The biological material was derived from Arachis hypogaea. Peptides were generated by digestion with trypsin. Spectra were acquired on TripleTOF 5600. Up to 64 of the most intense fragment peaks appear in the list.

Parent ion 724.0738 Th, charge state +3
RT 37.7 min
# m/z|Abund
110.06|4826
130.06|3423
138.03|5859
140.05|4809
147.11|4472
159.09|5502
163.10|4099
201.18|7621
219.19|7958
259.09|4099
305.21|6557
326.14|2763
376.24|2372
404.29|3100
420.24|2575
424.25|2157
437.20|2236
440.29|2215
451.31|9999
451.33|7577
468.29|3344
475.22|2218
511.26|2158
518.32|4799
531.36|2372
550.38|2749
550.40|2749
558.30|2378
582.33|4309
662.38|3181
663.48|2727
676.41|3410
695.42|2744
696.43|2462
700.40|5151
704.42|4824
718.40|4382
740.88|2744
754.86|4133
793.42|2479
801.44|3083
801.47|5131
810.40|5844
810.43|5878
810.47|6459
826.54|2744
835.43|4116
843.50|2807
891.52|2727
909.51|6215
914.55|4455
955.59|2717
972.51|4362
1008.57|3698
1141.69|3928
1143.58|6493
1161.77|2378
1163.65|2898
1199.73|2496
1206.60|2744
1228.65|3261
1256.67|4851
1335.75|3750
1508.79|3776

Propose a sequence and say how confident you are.
* (itraq8)-VNWMHGNILTAQVLNR, 0.99

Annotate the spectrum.
700.40 [y6], 801.47 [y7 +T], 914.55 [y8 +L], 1141.69 [y10 +NI], 1335.75 [y12 +HG], 404.29 [b1 +(itraq8)-V], 518.32 [b2 +N], 704.42 [b3 +W], 835.43 [b4 +M], 972.51 [b5 +H], 1143.58 [b7 +GN], 1256.67 [b8 +I], 676.41 [a3], 718.40 [prec-NH3+++]

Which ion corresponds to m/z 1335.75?
The signal at m/z 1335.75 corresponds to y12, namely the last 12 residues (HGNILTAQVLNR), charge 1+.

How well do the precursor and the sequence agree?
theoretical_mz=724.0667; error=+9.8 ppm.

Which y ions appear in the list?
y6, y7, y8, y10 and y12.